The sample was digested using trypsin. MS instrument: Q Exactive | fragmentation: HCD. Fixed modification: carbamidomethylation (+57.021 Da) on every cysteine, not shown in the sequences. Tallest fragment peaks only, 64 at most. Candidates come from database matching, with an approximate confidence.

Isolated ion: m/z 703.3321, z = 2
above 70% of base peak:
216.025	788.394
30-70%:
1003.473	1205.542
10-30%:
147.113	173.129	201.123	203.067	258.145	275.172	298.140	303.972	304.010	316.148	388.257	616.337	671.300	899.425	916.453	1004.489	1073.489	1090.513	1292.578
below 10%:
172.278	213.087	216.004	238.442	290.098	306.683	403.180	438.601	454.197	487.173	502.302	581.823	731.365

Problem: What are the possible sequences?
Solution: ISDSSQGDNNLQK
Confidence in the match: 99%
Other possibilities: none

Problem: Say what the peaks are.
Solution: 147.113 is y1 | 173.129 is a2 | 201.123 is b2 | 203.067 is int. SD | 258.145 is y2-17 | 275.172 is y2 | 290.098 is int. SDS | 298.140 is b3-18 | 316.148 is b3 | 388.257 is y3 | 403.180 is b4 | 502.302 is y4 | 616.337 is y5 | 731.365 is y6 | 788.394 is y7 | 899.425 is y8-17 | 916.453 is y8 | 1003.473 is y9 | 1073.489 is y10-17 | 1090.513 is y10 | 1205.542 is y11 | 1292.578 is y12

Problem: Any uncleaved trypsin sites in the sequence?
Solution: No site was missed.